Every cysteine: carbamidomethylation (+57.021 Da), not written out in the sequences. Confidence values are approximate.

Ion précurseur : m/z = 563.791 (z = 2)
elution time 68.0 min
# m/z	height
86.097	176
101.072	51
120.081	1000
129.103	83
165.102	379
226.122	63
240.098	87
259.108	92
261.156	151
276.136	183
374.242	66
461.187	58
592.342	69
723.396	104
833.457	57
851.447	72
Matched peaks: imm. L/I (86.097), imm. Q (101.072), imm. F (120.081), y1-H2O (129.103), b2-NH3 (259.108), y2 (261.156), b2 (276.136), y3 (374.242), y5 (592.342), y7 (851.447)
Match: FQQMAFLNK
Match probability: 99%
Mods: none; Bond coverage: 4 of 8; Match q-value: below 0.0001

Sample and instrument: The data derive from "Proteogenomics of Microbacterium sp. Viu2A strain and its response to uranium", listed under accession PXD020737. The biological source of the sample is Microbacterium sp. Proteins were subjected to digestion with trypsin. Note that the instrument was Q Exactive HF.